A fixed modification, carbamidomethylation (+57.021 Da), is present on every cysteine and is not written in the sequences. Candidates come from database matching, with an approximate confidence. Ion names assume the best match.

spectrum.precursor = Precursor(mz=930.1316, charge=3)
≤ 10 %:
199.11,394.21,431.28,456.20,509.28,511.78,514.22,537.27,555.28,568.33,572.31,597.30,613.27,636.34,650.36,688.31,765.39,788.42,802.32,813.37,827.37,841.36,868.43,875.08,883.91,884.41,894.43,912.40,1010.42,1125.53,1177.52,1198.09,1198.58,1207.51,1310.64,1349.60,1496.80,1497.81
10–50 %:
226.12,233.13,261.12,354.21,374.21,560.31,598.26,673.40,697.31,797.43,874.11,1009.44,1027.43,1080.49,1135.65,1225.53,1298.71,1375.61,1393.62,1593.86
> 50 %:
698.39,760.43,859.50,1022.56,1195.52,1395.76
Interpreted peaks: 431.28 [y3 +QKR], 560.31 [y4 +E], 673.40 [y5 +L], 760.43 [y6 +S], 859.50 [y7 +V], 1022.56 [y8 +Y], 511.78 [y8++], 1135.65 [y9 +L], 568.33 [y9++], 1298.71 [y10 +Y], 1395.76 [y11 +P], 698.39 [y11++], 1496.80 [y12 +T], 1593.86 [y13 +P], 797.43 [y13++], 1198.09 [y20++], 1310.64 [y22++ +PQ], 874.11 [y22+++], 394.21 [b4], 650.36 [b6 +KQ], 765.39 [b7 +D], 894.43 [b8 +E], 1080.49 [b10 +DA], 1195.52 [b11 +D], 598.26 [b11++], 1393.62 [b13 +PT], 697.31 [b13++], 827.37 [b15++ +PY], 883.91 [b16++ +L], 788.42 [y13-H2O++], 1125.53 [y19-NH3++], 1177.52 [b11-H2O], 1375.61 [b13-H2O], 688.31 [b13-H2O++], 199.11 [internal PT], 226.12 [internal PQ], 233.13 [internal PY-CO], 261.12 [internal PY], 354.21 [internal PQK], 374.21 [internal PYL], 537.27 [internal PYLY], 572.31 [internal PTPYL], 597.30 [internal PQKQD], 636.34 [internal PYLYV], 884.41 [b16++ isotope], 1497.81 [y12 isotope]
Plausible peptides:
#1 PAPQKQDEDADPTPYLYVSLEQKR	99%
Modifications: none
Chemical formula: C123H190N32O42
Monoisotopic mass: 2787.3715 Da
Precursor mass error: +0.5 ppm
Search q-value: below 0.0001
Measured neutral mass: 2787.373 Da
Residues whose order the peaks leave open: P1-A2, P3-Q4, K5-Q6, D9-A10, Q22-R24

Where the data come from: Taxon: Nasonia vitripennis. Enzymatic digestion was performed using trypsin. Mass spectrometer: Q Exactive HF.